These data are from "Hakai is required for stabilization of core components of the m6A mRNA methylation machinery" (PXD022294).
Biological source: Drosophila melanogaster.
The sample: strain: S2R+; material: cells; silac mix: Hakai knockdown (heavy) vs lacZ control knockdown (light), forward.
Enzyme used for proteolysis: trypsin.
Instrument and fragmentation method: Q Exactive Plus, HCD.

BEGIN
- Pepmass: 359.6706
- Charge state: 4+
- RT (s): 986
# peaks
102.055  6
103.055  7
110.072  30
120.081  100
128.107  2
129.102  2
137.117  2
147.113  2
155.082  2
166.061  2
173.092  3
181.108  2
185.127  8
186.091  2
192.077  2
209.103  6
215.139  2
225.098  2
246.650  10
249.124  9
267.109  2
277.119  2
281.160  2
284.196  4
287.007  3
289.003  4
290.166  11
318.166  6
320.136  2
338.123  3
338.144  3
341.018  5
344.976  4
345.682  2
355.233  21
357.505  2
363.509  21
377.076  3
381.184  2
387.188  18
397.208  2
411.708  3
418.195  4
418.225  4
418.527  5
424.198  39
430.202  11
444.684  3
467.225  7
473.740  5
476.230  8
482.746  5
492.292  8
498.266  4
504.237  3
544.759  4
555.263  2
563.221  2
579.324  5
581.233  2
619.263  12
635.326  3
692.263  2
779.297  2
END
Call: FEAHENESHAVR[Label:13C(6)15N(4)], near certain
Mods: a heavy SILAC label on R12; Elemental formula: C54[13C]6H88N16[15N]4O21; Explained intensity: 66%; Cleavages seen: 10 of 11; Residues the ladder does not order: N6-E7
Peak identities: 102.055 -> imm E, 110.072 -> imm H, 120.081 -> imm F, 181.108 -> internal AH-CO, 185.127 -> y1+, 209.103 -> internal AH, 225.098 -> internal SH, 246.650 -> y4++, 249.124 -> a2+, 267.109 -> internal HE, 277.119 -> b2+, 281.160 -> y5-H2O++, 284.196 -> y2+, 290.166 -> y5++, 320.136 -> internal EAH-H2O, 338.144 -> internal EAH, 345.682 -> y6-H2O++, 355.233 -> y3+, 363.509 -> y9+++, 387.188 -> y10+++, 411.708 -> y7++, 430.202 -> y11+++, 467.225 -> y8-H2O++, 476.230 -> y8++, 492.292 -> y4+, 544.759 -> y9++, 579.324 -> y5+